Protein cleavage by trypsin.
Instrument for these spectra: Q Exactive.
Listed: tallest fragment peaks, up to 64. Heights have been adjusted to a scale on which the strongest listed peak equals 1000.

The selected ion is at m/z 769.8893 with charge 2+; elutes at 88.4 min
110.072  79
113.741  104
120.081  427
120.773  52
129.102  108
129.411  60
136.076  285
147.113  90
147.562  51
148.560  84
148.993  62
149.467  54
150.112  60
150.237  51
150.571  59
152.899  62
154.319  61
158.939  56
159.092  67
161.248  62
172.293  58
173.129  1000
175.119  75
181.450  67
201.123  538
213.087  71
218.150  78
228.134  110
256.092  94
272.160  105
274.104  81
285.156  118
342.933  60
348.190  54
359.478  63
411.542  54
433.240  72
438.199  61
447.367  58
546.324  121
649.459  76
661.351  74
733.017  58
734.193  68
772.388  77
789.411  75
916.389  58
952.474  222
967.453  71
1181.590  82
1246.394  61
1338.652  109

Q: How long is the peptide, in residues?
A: 14 amino acid residues.

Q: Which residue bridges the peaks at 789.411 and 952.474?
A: They sit 163.063 apart, and that matches tyrosine (Y) (residue mass 163.063).

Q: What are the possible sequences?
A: SIASDLYQDLSQAK (confidence 0.99)

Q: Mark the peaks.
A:
  147.113 y(1)
  218.150 y(2)
  433.240 y(4)
  546.324 y(5)
  661.351 y(6)
  789.411 y(7)
  952.474 y(8)
  1338.652 y(12)
  201.123 b(2)
  272.160 b(3)
  129.102 y(1)-18
  772.388 y(7)-17
  173.129 a(2)
  256.092 ASD-18 internal
  274.104 ASD internal
  136.076 imm. Y

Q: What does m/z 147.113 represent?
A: m/z 147.113 represents y(1), namely the last residue (K), charge 1+.